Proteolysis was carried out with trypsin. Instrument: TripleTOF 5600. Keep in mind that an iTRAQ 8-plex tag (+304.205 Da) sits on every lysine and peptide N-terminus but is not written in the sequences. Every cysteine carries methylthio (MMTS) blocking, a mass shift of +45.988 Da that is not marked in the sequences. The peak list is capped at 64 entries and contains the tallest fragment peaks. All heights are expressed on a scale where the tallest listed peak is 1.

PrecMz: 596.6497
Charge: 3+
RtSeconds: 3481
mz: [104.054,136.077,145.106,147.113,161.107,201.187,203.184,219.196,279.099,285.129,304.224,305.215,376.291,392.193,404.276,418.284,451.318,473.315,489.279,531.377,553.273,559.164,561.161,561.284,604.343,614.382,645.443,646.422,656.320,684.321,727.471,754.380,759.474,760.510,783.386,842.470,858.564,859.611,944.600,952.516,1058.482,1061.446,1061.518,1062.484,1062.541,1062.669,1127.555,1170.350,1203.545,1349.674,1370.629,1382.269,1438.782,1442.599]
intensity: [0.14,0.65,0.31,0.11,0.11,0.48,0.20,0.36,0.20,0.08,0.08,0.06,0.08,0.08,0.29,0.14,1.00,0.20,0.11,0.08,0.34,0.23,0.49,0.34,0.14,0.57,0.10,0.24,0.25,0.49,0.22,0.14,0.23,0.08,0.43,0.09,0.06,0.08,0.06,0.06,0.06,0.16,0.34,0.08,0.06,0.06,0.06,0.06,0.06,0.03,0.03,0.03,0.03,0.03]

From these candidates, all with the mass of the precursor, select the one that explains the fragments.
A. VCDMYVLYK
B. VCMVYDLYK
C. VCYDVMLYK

VCMVYDLYK, candidate B. Ion matches (b and y): 5 for A, 7 for B and 5 for C.

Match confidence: secure, 99%
Annotation:
- Imm-M, 104.054
- Imm-Y, 136.077
- int YD, 279.099
- intact tag, 305.215
- a1, 376.291
- b1, 404.276
- y1, 451.318
- b2, 553.273
- y2, 614.382
- a3, 656.320
- b3, 684.321
- y3, 727.471
- b4, 783.386